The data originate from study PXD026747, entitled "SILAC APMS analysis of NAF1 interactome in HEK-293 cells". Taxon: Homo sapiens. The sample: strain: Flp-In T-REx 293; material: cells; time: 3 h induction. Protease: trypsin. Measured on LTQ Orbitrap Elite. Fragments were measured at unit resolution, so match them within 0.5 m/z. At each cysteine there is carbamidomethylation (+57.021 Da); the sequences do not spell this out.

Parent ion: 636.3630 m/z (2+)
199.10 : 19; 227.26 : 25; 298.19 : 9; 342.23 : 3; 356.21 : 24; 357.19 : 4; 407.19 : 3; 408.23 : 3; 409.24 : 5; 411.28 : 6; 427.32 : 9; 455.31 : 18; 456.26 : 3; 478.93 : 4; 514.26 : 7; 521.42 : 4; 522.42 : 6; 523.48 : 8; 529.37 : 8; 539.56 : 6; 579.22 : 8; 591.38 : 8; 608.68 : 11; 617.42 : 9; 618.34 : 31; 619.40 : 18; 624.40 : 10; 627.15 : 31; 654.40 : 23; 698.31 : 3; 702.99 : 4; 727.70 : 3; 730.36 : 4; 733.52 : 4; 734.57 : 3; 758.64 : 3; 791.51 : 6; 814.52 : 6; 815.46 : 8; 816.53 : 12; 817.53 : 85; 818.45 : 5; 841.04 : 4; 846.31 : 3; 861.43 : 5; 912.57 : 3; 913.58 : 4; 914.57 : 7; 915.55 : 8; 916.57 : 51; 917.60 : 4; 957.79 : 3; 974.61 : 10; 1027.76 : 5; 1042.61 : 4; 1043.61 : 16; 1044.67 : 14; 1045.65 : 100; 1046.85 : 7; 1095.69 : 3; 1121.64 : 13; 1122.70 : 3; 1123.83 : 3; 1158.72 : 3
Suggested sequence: LLEVYDQLFK[Label:2H(4)] (confidence 0.99)
Elemental formula: C61H90[2H]4N12O17; Calculated mass: 1270.7111 Da; From protein: Nuclear pore complex protein Nup155 (NUP155, O75694); Taxon: Homo sapiens; Neutral mass: 1270.711 Da; Order not shown by the fragments: none
Peak annotations: 298.19 (y2) | 411.28 (y3) | 654.40 (y5) | 817.53 (y6) | 409.24 (y6++) | 916.57 (y7) | 1045.65 (y8) | 523.48 (y8++) | 1158.72 (y9) | 227.26 (b2) | 356.21 (b3) | 455.31 (b4) | 618.34 (b5) | 733.52 (b6) | 861.43 (b7) | 974.61 (b8) | 1121.64 (b9) | 521.42 (y4-H2O) | 522.42 (y4-NH3) | 199.10 (a2) | 427.32 (a4) | 627.15 (precursor-H2O++) | 357.19 (b3 isotope) | 456.26 (b4 isotope) | 734.57 (b6 isotope) | 818.45 (y6 isotope) | 917.60 (y7 isotope) | 1122.70 (b9 isotope)